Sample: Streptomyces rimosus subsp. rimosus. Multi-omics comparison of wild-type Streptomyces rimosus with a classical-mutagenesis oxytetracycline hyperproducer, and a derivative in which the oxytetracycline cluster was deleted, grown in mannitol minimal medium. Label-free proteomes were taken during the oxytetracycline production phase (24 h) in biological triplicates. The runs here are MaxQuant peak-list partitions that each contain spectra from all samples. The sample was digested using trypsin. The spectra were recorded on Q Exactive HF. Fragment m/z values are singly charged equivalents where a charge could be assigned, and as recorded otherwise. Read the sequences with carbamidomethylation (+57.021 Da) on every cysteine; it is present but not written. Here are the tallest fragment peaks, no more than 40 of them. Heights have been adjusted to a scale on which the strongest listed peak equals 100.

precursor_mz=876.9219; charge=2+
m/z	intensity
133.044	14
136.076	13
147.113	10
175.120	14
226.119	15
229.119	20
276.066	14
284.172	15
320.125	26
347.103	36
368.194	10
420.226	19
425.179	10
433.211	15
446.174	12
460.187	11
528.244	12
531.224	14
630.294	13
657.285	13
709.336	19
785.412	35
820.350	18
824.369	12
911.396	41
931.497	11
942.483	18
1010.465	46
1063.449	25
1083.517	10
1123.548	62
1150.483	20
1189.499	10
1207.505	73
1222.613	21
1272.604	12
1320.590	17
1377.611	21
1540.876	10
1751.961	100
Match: LACDAVIVSDTGMWSK
P(correct): 0.99
Competing matches: none close
Modified residues: only the fixed ones; Molecular formula: C75H121N19O25S2; Calculated monoisotopic mass: 1751.8222 Da; Error: +4.0 ppm; Share of listed intensity explained: 37%; Bonds covered: 9 of 15; Protein match: Succinyl-diaminopimelate desuccinylase (dapE2, A0ABY3YYW8); Protein's organism: Streptomyces rimosus; Order not shown by the fragments: L1-D4, T11-M13, W14-S15
Marked peaks:
immonium C(cam) 133.044
y1 147.113
internal-ACD 347.103
y3 420.226
internal-CDAV 446.174
b4 460.187
b5 531.224
b6 630.294
y6 709.336
y7 824.369
y8 911.396
y9 1010.465
y10 1123.548
y11 1222.613